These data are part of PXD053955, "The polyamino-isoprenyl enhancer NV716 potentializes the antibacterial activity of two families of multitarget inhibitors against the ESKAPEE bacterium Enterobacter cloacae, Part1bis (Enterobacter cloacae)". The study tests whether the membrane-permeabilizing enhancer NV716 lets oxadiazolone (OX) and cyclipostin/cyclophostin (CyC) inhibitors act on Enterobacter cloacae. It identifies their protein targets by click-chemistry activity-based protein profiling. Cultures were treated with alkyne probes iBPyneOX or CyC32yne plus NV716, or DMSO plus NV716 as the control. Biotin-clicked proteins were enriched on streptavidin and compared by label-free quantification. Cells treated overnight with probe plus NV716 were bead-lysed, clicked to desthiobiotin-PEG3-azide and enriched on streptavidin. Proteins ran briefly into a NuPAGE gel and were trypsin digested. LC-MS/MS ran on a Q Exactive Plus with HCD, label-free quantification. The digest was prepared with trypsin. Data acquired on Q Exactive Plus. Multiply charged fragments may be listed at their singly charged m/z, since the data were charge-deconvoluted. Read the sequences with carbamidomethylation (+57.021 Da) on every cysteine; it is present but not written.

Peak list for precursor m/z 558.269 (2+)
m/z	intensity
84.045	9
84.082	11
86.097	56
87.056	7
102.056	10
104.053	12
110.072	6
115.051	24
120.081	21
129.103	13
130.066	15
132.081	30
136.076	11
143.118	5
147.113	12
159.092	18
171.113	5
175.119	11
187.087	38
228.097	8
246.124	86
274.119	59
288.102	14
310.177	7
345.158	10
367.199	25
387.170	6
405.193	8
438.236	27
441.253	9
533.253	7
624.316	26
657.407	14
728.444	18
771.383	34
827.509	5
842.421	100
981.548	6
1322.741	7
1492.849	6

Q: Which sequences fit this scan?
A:
  SWAFWAGYK (0.99)

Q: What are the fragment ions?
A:
84.082	imm(K-NH3)
120.081	imm(F)
129.103	y1-H2O
136.076	imm(Y)
147.113	y1
159.092	imm(W)
246.124	a2
274.119	b2
310.177	y2
345.158	b3
367.199	y3
405.193	internal-WAF
438.236	y4
624.316	y5
771.383	y6
842.421	y7